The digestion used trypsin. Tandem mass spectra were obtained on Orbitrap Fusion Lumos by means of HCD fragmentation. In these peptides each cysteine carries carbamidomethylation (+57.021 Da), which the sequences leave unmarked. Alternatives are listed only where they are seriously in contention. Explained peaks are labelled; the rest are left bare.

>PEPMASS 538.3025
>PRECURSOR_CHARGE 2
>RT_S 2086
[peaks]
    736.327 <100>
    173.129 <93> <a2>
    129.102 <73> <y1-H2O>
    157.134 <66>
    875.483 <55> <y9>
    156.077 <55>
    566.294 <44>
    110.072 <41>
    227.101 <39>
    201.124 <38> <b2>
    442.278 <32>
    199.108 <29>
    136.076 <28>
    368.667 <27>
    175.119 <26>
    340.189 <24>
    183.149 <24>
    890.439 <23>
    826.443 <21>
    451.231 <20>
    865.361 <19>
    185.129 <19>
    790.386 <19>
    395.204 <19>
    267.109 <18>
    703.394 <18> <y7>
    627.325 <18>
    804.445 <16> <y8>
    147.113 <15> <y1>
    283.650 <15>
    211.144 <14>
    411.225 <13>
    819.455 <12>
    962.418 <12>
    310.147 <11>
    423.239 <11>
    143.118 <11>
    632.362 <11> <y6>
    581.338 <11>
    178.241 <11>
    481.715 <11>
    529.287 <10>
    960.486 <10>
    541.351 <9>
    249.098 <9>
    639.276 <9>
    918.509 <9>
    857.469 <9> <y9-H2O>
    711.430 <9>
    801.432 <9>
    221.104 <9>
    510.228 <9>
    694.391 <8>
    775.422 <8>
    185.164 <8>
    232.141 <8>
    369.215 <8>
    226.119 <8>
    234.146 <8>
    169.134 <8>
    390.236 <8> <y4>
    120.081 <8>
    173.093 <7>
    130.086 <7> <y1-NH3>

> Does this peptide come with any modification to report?
No reportable modification.

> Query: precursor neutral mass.
With 1.00728 as the proton mass, (m/z − 1.00728) × 2 = 1074.590 Da.

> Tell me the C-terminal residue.
K, that is, lysine.

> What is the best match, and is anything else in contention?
{"TVATALEATAK": "99%"}

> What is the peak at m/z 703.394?
m/z 703.394 is labelled y7, which refers to the last 7 residues (ALEATAK), charge 1+.

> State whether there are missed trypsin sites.
None present.

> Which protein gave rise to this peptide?
Shikimate/quinate 5-dehydrogenase (Moth_0150, Q2RM51), residues 128 to 138; number of other genes with the same peptide: 1.

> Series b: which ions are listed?
b2.